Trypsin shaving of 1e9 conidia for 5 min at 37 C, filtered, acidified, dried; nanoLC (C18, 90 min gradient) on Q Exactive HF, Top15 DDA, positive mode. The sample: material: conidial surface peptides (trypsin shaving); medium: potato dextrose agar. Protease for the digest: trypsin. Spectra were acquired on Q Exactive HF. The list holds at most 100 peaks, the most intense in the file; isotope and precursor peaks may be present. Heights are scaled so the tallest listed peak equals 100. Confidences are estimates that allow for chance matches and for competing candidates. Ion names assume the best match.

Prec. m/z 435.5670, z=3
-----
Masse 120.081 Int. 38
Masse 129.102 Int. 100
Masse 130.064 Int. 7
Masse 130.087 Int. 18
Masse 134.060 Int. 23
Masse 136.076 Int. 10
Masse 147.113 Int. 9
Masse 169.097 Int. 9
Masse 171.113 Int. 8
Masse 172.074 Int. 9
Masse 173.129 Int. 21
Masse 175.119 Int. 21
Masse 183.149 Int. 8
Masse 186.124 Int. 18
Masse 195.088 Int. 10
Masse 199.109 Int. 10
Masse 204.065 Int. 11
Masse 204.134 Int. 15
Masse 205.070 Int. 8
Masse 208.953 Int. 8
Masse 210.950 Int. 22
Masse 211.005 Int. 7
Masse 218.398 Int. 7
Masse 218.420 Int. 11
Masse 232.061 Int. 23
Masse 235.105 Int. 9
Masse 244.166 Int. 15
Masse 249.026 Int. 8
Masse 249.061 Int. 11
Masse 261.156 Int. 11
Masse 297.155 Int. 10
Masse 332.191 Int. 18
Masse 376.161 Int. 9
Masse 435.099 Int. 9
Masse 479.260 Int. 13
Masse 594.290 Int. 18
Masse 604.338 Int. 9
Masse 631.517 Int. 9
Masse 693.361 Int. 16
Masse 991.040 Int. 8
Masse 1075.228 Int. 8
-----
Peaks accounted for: 147.113 y1 +K; 204.134 y2 +G; 261.156 y3 +G; 332.191 y4 +A; 479.260 y5 +F; 594.290 y6 +D; 693.361 y7 +V; 199.109 b2 +TP; 129.102 y1-H2O; 130.087 y1-NH3; 186.124 y2-H2O; 171.113 a2; 120.081 imm(F)
Ranked matches:
* TPEGKVVDFAGGK: 99%
Modifications: none
Molecular formula: C58H93N15O19
Mass error: +1.5 ppm
Cleavage: one end was not made by the enzyme
Stretches of unproven order: T1-P2, E3-V6